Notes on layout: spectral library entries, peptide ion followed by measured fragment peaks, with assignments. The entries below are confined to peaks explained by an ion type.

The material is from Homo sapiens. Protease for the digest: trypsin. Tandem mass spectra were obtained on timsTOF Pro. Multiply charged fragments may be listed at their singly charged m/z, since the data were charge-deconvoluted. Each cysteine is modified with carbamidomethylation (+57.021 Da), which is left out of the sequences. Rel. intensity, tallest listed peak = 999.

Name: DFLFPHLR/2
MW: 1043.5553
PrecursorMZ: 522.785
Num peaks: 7
235.106 336 a2
288.198 52 y2
335.192 137 y5++
376.183 169 b3
425.259 148 y3
669.382 999 y5
782.470 595 y6
Estimated probability: 0.95